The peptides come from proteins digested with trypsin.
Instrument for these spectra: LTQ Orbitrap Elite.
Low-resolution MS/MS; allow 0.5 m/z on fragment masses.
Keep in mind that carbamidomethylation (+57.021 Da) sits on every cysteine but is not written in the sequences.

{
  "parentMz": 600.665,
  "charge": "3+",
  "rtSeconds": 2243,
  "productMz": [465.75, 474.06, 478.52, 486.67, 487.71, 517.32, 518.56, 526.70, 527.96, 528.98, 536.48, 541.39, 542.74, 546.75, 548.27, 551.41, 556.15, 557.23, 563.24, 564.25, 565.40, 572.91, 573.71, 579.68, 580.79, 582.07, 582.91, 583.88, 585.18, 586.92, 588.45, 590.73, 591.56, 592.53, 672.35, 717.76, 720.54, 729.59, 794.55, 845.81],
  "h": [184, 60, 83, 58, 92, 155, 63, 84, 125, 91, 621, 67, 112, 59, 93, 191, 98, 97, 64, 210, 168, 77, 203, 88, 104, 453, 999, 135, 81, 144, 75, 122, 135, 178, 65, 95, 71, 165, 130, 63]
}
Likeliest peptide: VIKTSLSPEQEAQLQ[Deamidated]K - tentative; VIKTSLSPEQEAQ[Deamidated]LQK - doubtful
Precursor neutral mass: 1798.973 Da
Peak annotations for the leading candidate: y4 (517.32), y5 (588.45), y8++ (487.71), y9++ (536.48), y14++ (794.55), b7 (729.59), b9++ (478.52)